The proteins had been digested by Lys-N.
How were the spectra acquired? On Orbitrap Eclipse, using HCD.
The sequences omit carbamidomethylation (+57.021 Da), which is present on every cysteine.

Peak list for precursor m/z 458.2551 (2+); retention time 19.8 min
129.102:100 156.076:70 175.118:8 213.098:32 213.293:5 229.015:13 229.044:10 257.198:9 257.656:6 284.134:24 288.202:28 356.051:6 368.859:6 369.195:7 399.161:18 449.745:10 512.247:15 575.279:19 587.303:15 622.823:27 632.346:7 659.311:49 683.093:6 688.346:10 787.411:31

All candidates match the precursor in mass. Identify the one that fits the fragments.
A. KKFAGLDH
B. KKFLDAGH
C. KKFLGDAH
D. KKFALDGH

The answer is B.

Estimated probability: 99%
Matched peaks: 156.076 y1, 213.098 y2, 257.198 b2, 284.134 y3, 399.161 y4, 449.745 precursor-NH3^2+, 512.247 y5, 659.311 y6, 787.411 y7